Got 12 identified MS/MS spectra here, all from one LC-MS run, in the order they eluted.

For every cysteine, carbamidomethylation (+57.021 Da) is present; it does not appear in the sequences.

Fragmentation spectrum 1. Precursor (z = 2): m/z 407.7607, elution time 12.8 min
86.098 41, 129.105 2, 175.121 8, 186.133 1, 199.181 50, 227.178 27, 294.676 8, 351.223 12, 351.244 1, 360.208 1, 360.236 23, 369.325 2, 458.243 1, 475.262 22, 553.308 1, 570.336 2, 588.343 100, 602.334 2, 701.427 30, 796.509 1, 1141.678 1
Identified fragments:
mz,ion
175.121,y_1
360.236,y_3
475.262,y_4
588.343,y_5
294.676,y_5^2
701.427,y_6
351.223,y_6^2
227.178,b_2
458.243,y_4-17
570.336,y_5-18
199.181,a_2
86.098,Imm-L/I
Interpretation: ILLDGKR, confident
Calculated mass: 813.5072 Da
Precursor mass error: -0.5 ppm
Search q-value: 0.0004
Protein's organism: Streptomyces globisporus
Measured neutral mass: 813.507 Da
Residues whose order the peaks leave open: G5-K6

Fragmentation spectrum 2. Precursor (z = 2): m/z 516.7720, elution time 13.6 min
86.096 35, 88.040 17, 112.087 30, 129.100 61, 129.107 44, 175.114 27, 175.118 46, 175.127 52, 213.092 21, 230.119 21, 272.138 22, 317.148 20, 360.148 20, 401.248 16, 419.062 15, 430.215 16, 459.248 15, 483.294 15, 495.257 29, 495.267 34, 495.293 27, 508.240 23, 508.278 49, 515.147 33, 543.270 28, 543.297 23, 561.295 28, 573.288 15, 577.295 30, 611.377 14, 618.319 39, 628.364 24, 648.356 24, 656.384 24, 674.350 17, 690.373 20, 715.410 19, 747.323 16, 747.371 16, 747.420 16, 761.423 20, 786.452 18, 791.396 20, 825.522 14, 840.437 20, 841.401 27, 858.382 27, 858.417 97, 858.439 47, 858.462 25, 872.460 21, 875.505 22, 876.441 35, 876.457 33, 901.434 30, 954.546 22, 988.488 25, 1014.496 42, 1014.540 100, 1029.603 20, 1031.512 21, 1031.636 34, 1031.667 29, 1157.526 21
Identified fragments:
mz,ion
175.118,y_1
561.295,y_5
761.423,y_7
876.441,y_8
272.138,b_2
543.297,b_5
656.384,b_6
858.439,b_8
360.148,y_3-17
430.215,y_8-17^2
840.437,b_8-18
841.401,b_8-17
86.096,Imm-L/I
88.040,Imm-D
112.087,Imm-R-17
Interpretation: RDLSALSDR, confident
Calculated mass: 1031.5360 Da
Precursor mass error: -6.3 ppm
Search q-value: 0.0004
Protein's organism: Streptomyces globisporus
Measured neutral mass: 1031.529 Da
Residues whose order the peaks leave open: L3-S4, S7-D8

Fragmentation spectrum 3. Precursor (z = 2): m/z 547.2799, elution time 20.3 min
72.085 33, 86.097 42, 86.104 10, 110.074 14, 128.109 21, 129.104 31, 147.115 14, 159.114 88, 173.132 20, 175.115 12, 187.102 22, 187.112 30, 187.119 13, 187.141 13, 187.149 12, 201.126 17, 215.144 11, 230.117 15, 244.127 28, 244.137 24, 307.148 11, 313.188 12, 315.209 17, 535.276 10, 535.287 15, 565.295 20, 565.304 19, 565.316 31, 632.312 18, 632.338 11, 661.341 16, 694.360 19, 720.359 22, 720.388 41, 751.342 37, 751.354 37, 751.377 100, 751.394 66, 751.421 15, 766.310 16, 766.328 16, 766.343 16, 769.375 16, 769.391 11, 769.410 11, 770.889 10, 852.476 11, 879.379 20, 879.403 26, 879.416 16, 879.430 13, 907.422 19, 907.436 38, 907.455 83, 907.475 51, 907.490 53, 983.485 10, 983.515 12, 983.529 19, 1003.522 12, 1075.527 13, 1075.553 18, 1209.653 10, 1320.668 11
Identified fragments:
mz,ion
147.115,y_1
307.148,y_2
766.328,y_6
879.403,y_7
129.104,y_1-18
769.391,b_7-18
187.141,a_2
86.097,Imm-L/I
Interpretation: ITLACVECK, fairly confident
Calculated mass: 1092.5308 Da
Precursor mass error: +13.2 ppm
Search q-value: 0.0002
Protein's organism: Streptomyces globisporus
Measured neutral mass: 1092.545 Da
Residues whose order the peaks leave open: I1-T2, A4-E7

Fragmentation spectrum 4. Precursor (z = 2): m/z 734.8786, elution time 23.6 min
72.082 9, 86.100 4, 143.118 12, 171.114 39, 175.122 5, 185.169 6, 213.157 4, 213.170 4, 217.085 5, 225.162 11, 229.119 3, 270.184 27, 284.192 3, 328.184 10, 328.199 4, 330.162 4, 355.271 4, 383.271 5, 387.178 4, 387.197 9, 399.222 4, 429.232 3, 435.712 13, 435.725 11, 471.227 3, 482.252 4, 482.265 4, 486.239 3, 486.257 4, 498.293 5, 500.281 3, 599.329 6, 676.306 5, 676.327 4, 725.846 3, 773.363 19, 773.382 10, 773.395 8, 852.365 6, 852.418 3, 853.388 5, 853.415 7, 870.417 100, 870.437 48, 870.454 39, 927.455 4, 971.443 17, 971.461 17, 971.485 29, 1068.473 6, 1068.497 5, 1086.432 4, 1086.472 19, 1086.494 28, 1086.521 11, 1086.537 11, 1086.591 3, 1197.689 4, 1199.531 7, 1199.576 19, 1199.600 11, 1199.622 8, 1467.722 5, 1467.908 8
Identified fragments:
mz,ion
175.122,y_1
676.327,y_6
773.363,y_7
387.197,y_7^2
870.417,y_8
435.712,y_8^2
971.461,y_9
486.239,y_9^2
1086.494,y_10
1199.576,y_11
171.114,b_2
270.184,b_3
383.271,b_4
498.293,b_5
599.329,b_6
471.227,y_4-17
853.388,y_8-17
1068.497,y_10-18
143.118,a_2
355.271,a_4
229.119,int LD
328.184,int VLD
399.222,int AVLD
429.232,int VLDT
72.082,Imm-V
Interpretation: VAVLDTPPGMNAQR, confident
Calculated mass: 1467.7504 Da
Precursor mass error: -5.3 ppm
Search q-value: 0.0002
Measured neutral mass: 1467.743 Da
Residues whose order the peaks leave open: V1-A2, G9-Q13

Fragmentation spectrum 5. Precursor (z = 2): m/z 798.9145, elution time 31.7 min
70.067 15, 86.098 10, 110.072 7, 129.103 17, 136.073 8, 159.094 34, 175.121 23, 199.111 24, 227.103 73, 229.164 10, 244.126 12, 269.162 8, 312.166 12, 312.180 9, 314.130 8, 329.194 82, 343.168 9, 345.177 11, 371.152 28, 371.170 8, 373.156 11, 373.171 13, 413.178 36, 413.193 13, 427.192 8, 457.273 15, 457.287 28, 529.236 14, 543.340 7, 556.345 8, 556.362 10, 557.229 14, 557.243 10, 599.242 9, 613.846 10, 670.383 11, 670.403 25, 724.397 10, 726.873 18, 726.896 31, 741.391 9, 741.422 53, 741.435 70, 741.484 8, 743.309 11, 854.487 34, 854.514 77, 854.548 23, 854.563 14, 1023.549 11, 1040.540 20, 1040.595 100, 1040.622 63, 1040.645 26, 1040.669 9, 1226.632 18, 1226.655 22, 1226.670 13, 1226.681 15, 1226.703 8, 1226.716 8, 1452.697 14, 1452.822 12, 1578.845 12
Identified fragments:
mz,ion
175.121,y_1
329.194,y_3
457.287,y_4
556.362,y_5
670.403,y_6
741.435,y_7
854.514,y_8
1040.595,y_9
1226.681,y_10
613.846,y_10^2
726.896,y_12^2
371.152,b_4
557.229,b_5
743.309,b_6
312.166,y_3-17
724.397,y_7-17
227.103,int PE
70.067,Imm-P
86.098,Imm-L/I
159.094,Imm-W
Interpretation: GSPEWWIANVKPGR, confident
Calculated mass: 1595.8209 Da
Precursor mass error: -4.0 ppm
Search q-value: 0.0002
Protein's organism: Streptomyces globisporus
Measured neutral mass: 1595.814 Da
Residues whose order the peaks leave open: G1-S2, P3-E4, P12-G13

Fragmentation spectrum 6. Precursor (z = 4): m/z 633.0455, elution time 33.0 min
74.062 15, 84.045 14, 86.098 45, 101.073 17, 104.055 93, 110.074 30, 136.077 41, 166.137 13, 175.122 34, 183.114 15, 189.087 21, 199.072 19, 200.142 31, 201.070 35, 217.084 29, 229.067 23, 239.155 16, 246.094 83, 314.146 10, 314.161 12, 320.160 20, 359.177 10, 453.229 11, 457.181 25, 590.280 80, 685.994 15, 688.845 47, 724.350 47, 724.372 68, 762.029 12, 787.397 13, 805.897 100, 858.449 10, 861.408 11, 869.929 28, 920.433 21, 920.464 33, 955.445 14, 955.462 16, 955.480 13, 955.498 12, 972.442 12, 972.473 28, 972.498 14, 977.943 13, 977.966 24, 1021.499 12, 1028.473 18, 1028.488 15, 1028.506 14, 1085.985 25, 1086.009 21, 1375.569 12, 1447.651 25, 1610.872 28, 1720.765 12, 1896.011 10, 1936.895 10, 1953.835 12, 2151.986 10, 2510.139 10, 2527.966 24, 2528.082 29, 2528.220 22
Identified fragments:
mz,ion
175.122,y_1
453.229,y_3
590.280,y_4
972.473,y_8
688.845,y_11^2
724.372,y_12^2
805.897,y_13^2
869.929,y_14^2
920.464,y_15^2
977.966,y_16^2
1028.488,y_17^2
685.994,y_17^3
1086.009,y_18^2
724.350,y_18^3
762.029,y_19^3
246.094,b_2
359.177,b_3
955.445,y_8-17
861.408,y_14-17^2
1936.895,y_16-18
229.067,b_2-17
457.181,b_4-17
189.087,int DT-28
199.072,int DT-18
217.084,int DT
320.160,int AFT
84.045,Imm-Q-17
86.098,Imm-L/I
104.055,Imm-M
110.074,Imm-H
136.077,Imm-Y
Interpretation: MNLDTDTQYAFTRPVADHMFR, confident
Calculated mass: 2528.1577 Da
Precursor mass error: -1.9 ppm
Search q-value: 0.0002
Measured neutral mass: 2528.153 Da
Residues whose order the peaks leave open: M1-N2, F11-R13, P14-D17, M19-F20

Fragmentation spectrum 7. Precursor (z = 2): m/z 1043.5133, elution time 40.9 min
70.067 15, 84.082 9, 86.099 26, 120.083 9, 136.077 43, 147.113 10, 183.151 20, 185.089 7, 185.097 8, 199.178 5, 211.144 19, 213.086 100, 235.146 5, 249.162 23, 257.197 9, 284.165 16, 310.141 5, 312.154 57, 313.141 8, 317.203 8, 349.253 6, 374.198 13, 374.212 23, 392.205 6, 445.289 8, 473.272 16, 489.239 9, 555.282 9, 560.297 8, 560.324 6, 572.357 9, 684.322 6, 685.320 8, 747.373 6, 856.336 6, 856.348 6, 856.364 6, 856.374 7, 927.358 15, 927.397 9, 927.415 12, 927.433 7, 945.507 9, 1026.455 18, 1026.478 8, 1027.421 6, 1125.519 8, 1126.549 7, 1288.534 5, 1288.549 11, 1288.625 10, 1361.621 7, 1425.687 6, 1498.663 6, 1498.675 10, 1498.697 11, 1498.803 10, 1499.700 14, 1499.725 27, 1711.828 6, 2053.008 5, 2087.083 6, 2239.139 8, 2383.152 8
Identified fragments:
mz,ion
147.113,y_1
856.348,y_7
927.397,y_8
1026.455,y_9
1125.519,y_10
1498.697,y_13
374.212,b_3
489.239,b_4
249.162,a_2
312.154,int PDV
70.067,Imm-P
84.082,Imm-K-17
86.099,Imm-L/I
136.077,Imm-Y
1499.700,y_13 iso1
Interpretation: YLPDVPIYVVAGDEYNMK, fairly confident
Calculated mass: 2085.0129 Da
Precursor mass error: -0.4 ppm
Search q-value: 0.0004
Protein's organism: Streptomyces globisporus
Measured neutral mass: 2085.012 Da
Residues whose order the peaks leave open: Y1-P3, P6-Y8, G12-M17

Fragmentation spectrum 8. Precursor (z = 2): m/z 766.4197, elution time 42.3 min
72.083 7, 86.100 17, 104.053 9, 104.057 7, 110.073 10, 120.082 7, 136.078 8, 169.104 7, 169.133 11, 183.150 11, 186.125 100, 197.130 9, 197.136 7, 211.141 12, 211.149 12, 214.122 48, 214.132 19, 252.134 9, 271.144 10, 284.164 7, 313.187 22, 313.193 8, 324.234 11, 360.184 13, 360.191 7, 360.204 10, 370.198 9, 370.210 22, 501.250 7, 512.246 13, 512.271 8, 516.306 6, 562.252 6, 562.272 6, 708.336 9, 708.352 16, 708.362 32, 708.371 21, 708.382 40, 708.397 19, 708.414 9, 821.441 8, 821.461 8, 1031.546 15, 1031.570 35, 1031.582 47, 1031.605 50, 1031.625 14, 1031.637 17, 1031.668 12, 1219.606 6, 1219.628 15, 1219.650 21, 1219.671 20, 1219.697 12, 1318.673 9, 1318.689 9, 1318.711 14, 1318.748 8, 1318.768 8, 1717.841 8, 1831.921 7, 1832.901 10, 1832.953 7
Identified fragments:
mz,ion
512.246,y_4
708.371,y_6
821.461,y_7
1031.605,y_9
516.306,y_9^2
1219.650,y_11
1318.711,y_12
214.122,b_2
313.187,b_3
370.210,b_4
501.250,b_5
186.125,a_2
360.191,int PVY
562.272,int PVYMA
72.083,Imm-V
104.053,Imm-M
136.078,Imm-Y
Interpretation: NVVGMPLLPVYMAK, confident
Calculated mass: 1530.8302 Da
Precursor mass error: -3.5 ppm
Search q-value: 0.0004
Measured neutral mass: 1530.825 Da
Residues whose order the peaks leave open: N1-V2, P6-L7, P9-V10, Y11-K14

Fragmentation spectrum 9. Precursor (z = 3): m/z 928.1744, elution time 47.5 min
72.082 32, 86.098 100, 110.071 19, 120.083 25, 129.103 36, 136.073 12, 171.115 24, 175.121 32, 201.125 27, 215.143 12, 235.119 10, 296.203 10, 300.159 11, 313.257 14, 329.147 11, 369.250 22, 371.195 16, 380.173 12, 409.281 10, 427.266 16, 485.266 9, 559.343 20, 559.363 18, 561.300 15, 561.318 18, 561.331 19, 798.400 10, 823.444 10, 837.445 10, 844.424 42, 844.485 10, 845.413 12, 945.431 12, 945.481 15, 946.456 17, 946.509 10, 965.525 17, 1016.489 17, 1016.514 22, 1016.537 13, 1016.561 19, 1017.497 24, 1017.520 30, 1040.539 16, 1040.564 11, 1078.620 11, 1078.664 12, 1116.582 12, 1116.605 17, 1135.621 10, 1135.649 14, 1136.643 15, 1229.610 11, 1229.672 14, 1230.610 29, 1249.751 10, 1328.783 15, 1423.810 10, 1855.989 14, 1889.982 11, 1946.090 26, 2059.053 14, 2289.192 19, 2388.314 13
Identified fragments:
mz,ion
175.121,y_1
561.318,y_5
844.424,y_8
945.481,y_9
1016.514,y_10
1229.610,y_13
300.159,b_3
823.444,b_8-17
559.343,b_11-18^2
201.125,a_2
329.147,int ADAA
371.195,int AELG
409.281,int LPVV
72.082,Imm-V
86.098,Imm-L/I
120.083,Imm-F
Interpretation: EVAELGKLPVVLFSAGGVATPADAALMR, fairly confident
Calculated mass: 2781.5099 Da
Precursor mass error: -3.1 ppm
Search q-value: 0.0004
Protein's organism: Streptomyces globisporus
Measured neutral mass: 2781.501 Da
Residues whose order the peaks leave open: E1-A3, E4-A15, G16-V18, P21-D23, A24-M27

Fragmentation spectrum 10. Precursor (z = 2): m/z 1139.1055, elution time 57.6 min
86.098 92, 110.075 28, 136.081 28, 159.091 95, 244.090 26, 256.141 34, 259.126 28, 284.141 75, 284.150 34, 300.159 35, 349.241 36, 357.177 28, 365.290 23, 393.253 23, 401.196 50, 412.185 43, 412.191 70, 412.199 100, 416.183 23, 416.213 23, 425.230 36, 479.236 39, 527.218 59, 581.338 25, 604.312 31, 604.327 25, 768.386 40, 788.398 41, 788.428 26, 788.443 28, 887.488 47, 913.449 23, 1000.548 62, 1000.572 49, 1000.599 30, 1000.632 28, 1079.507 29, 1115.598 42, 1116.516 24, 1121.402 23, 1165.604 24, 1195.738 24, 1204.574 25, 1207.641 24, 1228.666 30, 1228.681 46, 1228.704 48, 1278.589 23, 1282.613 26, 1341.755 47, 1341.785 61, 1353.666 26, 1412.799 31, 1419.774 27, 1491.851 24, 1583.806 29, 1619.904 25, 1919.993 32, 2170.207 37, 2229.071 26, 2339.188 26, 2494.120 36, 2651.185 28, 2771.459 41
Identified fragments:
mz,ion
788.428,y_8
887.488,y_9
1000.572,y_10
1115.598,y_11
1228.681,y_12
1341.755,y_13
1412.799,y_14
357.177,b_3
1491.851,y_15-18
1619.904,y_16-18
527.218,int QDPW
86.098,Imm-L/I
159.091,Imm-W
Interpretation: LQDPWQPALLDLVALSAEAAR, fairly confident
Calculated mass: 2276.2165 Da
Precursor mass error: -8.8 ppm
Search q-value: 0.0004
Measured neutral mass: 2276.196 Da
Residues whose order the peaks leave open: L1-D3, P4-P7, A14-R21

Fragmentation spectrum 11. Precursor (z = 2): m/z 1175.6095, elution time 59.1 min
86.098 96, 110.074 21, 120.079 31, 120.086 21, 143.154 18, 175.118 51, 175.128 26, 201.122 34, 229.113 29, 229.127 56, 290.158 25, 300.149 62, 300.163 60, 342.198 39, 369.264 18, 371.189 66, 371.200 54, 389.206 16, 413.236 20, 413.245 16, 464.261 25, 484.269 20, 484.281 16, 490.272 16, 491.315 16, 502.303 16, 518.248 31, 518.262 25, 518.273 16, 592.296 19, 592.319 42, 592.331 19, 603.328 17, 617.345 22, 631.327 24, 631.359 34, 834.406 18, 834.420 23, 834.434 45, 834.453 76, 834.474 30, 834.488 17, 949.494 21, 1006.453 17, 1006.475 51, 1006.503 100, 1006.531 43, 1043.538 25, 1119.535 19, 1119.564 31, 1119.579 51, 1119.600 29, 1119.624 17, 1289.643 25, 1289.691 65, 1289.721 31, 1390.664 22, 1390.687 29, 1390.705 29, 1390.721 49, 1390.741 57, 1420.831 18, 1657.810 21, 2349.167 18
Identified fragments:
mz,ion
175.118,y_1
464.261,y_4
592.319,y_5
834.453,y_7
1006.503,y_9
1119.579,y_10
1289.691,y_12
1390.741,y_13
342.198,b_3
413.236,b_4
484.281,b_5
229.127,y_2-17
1043.538,b_10-18
201.122,a_2
86.098,Imm-L/I
120.079,Imm-F
Interpretation: LDLAAFVTETIGLGDIEQAFAR, confident
Calculated mass: 2349.2216 Da
Precursor mass error: -7.3 ppm
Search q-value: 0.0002
Protein's organism: Streptomyces globisporus
Measured neutral mass: 2349.204 Da
Residues whose order the peaks leave open: L1-L3, F6-E9, I11-G12, G14-D15, I16-E17, A19-A21

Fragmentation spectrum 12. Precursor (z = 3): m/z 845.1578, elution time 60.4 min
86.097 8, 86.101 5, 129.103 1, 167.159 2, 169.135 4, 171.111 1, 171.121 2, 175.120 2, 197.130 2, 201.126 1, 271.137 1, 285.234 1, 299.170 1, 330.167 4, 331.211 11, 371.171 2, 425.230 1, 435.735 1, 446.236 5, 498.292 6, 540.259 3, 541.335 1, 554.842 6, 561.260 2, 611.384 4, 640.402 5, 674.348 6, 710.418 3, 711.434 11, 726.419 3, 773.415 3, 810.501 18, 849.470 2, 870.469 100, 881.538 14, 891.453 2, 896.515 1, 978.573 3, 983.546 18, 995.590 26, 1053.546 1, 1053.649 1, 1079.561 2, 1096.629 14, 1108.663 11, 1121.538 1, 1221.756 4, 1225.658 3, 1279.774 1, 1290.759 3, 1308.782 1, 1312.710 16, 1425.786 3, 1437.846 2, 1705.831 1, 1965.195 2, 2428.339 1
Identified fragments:
mz,ion
175.120,y_1
331.211,y_3
446.236,y_4
561.260,y_5
674.348,y_6
773.415,y_7
870.469,y_8
435.735,y_8^2
983.546,y_9
1096.629,y_10
1225.658,y_11
1312.710,y_12
1425.786,y_13
171.111,b_2
640.402,b_6
711.434,b_7
810.501,b_8
881.538,b_9
995.590,b_10
498.292,b_10^2
1108.663,b_11
554.842,b_11^2
1221.756,b_12
611.384,b_12^2
1308.782,b_13
1437.846,b_14
978.573,b_10-17
1290.759,b_13-18
710.418,b_14-18^2
169.135,int PV-28
197.130,int PV
299.170,int ANL
330.167,int LSE
86.097,Imm-L/I
Interpretation: VAVKEIAVANLLSELLPVLDDVGR, confident
Calculated mass: 2532.4527 Da
Precursor mass error: -0.4 ppm
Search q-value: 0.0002
Protein's organism: Streptomyces globisporus
Measured neutral mass: 2532.452 Da
Residues whose order the peaks leave open: V1-A2, V3-I6, V22-G23

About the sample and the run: Taxonomy: Streptomyces globisporus. Streptomyces isolates from the rhizosphere of wild medicinal plants are screened for novel bioactive compounds, with shotgun proteomics used to support discovery and characterization. Isolates were grown in ISP-4 broth for three days and their intracellular proteins were profiled. Recorded for this sample: material: mycelium; setting: rhizosphere isolate of wild medicinal plants; medium: ISP-4 broth; time: 3 days growth; extract: intracellular proteins, tryptic digest. Enzyme: trypsin. Which instrument? TripleTOF 5600.